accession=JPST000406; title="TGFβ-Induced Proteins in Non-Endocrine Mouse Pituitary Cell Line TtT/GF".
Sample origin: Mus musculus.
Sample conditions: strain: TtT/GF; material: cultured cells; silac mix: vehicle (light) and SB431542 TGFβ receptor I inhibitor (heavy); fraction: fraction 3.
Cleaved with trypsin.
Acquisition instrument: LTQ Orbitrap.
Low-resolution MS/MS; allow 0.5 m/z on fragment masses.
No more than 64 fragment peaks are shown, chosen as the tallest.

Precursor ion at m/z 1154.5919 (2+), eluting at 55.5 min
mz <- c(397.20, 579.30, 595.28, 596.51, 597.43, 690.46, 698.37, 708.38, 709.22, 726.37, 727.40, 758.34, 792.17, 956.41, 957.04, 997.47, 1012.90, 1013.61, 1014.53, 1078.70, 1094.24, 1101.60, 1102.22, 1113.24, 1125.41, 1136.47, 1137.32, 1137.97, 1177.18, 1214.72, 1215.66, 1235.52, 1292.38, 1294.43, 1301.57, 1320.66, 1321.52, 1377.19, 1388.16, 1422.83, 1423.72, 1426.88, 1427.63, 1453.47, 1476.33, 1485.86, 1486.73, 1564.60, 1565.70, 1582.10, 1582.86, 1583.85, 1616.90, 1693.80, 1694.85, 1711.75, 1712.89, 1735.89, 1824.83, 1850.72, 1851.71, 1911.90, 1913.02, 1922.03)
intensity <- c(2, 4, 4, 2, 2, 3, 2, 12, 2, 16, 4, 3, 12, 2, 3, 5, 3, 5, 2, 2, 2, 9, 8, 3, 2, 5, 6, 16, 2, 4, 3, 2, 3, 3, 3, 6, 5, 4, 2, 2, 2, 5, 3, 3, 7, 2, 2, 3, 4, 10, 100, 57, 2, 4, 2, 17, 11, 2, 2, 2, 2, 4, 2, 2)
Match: SPVISIEPPSSTVQQGQDASFK[Label:13C(6)]
Conf.: almost certain, 99%
Runners-up: none
Modified residues: a heavy SILAC label on K22; Chemical formula: C94[13C]6H160N26O36; Error: +0.1 ppm; Backbone bonds with an ion: 10 of 21; Taxon: Mus musculus; Measured neutral mass: 2307.169 Da
Assigned peaks:
ion	m/z
y7+	758.34
y11+	1214.72
y12+	1301.57
y15+	1582.86
y15++	792.17
y16+	1711.75
y18+	1911.90
y19++	1012.90
b4+	397.20
b6+	597.43
b7+	726.37
b17+	1735.89
b18+	1850.72
b19+	1922.03
y9-NH3+	997.47
y15-H2O+	1564.60
y15-NH3+	1565.70
y16-H2O+	1693.80
y21-H2O++	1102.22
b6-H2O+	579.30
b7-H2O+	708.38
b7-H2O+ M+1	709.22
b7+ M+1	727.40
y11+ M+1	1215.66
y15+ M+1	1583.85
y16+ M+1	1712.89
b18+ M+1	1851.71
y18+ M+1	1913.02